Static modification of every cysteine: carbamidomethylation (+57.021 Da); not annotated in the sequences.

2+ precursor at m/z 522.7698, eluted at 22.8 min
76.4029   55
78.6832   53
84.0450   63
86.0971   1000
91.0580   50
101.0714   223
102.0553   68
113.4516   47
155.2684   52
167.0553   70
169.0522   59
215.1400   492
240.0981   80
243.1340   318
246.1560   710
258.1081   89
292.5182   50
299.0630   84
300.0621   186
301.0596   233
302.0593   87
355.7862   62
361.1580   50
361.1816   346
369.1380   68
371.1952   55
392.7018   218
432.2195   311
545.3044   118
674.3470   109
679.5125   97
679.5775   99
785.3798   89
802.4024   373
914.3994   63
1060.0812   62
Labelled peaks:
immonium E-H2O: 84.05
immonium L/I: 86.10
immonium Q: 101.07
immonium E: 102.06
a2: 215.14
internal-EQ-H2O: 240.10
b2: 243.13
y2: 246.16
internal-EQ: 258.11
y3: 361.18
b3: 371.20
y7-H2O^2: 392.70
y4: 432.22
y5: 545.30
y6: 674.35
y7-NH3: 785.38
y7: 802.40
Assignment: IEQELAN[Deamidated]AR [99%]
Modified residues: deamidation on N7
Elemental formula: C43H73N13O17
Precursor error: +0.3 ppm
Protein match: Ssl3364 protein (ssl3364, P73654)
Protein positions: 8-16
Species: Synechocystis sp.
Measured neutral mass: 1043.525 Da
Order taken from the database: I1-E2, A8-R9

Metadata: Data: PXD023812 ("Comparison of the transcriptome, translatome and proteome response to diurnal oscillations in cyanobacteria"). Sample from Synechocystis sp. PCC 6803 substr. GT-I. Sample details: strain: PCC 6803 substrain GT-I; material: cells; medium: BG-11; setting: turbidostat photobioreactor, artificial day-night light regime, 7% CO2. Protease: trypsin. Recorded with HCD fragmentation (instrument: Q Exactive HF).